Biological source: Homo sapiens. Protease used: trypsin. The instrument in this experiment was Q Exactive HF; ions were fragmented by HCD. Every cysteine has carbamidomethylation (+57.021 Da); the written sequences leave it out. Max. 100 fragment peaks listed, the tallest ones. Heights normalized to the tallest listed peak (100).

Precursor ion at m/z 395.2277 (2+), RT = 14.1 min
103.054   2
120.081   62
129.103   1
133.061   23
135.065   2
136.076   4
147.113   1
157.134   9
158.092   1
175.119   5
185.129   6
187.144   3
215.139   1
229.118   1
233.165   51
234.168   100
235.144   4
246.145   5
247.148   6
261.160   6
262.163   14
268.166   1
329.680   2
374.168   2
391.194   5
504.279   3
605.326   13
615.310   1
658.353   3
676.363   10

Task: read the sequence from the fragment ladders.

The precursor ion (m/z 395.2277, charge 2+) has a neutral mass of 788.441 Da.

With water plus a proton (19.018) as the starting point, the y ladder from the C-terminus reads:
y1 175.119: +156.101 = R
y3 391.194: +216.075 = possibly D + T, or E + S (order not shown)
y4 504.279: +113.085 = L/I
y5 605.326: +101.047 = T
y6 676.363: +71.037 = A
What remains between the final y ion and the whole peptide (MH+)? 113.09 = L/I

Partial sequence: LATL[216.075]R. Mass does not tell L from I, so L stands for either.

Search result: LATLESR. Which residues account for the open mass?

Gap 216.075 -> ES (216.075)
Its calculated mass is 788.439 Da, and the precursor gives 788.441.

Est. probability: 0.99
Explained peaks: 605.326 -> y5; 676.363 -> y6; 157.134 -> a2; 185.129 -> b2; 391.194 -> y3; 175.119 -> y1; 504.279 -> y4; 658.353 -> y6-H2O; 329.680 -> y6-H2O(2+); 374.168 -> y3-NH3; 268.166 -> b3-H2O; 158.092 -> y1-NH3